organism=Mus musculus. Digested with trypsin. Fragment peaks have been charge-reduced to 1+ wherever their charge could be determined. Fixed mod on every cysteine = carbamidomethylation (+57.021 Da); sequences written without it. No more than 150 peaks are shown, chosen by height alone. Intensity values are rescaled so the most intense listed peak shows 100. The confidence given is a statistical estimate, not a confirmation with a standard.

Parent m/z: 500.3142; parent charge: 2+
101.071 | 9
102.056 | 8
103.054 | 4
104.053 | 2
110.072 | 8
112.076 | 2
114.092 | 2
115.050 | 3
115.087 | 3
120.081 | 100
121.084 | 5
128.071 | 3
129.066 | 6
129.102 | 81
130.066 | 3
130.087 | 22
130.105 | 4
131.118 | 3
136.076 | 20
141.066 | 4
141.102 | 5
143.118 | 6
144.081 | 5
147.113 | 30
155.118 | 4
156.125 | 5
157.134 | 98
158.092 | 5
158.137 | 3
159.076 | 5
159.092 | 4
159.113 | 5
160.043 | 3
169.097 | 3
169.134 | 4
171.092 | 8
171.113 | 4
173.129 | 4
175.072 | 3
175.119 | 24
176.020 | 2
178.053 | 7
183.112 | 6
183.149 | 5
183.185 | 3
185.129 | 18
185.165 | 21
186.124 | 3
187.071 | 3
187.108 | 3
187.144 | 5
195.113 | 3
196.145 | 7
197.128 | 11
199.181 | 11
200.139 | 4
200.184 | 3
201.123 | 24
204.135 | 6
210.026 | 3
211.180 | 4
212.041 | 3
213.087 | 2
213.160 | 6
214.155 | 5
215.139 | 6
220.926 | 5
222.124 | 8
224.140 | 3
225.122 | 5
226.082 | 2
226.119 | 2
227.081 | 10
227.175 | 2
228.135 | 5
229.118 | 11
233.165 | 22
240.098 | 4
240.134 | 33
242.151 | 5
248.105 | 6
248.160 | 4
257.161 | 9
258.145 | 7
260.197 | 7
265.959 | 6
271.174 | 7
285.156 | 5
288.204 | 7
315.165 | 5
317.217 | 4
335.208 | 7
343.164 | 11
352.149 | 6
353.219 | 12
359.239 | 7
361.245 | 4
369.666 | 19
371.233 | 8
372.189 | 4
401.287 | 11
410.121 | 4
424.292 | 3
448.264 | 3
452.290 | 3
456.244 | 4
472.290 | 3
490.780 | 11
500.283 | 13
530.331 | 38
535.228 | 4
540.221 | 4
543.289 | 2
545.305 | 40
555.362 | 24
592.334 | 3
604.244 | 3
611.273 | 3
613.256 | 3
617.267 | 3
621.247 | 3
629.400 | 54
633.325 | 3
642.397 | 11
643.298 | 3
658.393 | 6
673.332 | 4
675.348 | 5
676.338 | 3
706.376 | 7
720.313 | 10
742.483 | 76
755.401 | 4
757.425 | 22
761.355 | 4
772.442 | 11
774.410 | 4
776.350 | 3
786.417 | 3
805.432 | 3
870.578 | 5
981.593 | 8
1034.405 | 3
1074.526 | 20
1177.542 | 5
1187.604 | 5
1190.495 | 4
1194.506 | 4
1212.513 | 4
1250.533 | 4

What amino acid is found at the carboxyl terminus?
Arginine [R].

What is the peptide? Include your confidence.
EKLVEILR (confident)

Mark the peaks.
* 102.056 = a1
* 158.092 = y1-NH3
* 175.119 = y1
* 240.134 = b2-H2O
* 258.145 = b2
* 271.174 = y2-NH3
* 288.204 = y2
* 353.219 = b3-H2O
* 371.233 = b3
* 401.287 = y3
* 452.290 = b4-H2O
* 530.331 = y4
* 629.400 = y5
* 742.483 = y6
* 870.578 = y7

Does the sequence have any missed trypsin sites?
The missed-cleavage count is 1, with no cut after K2.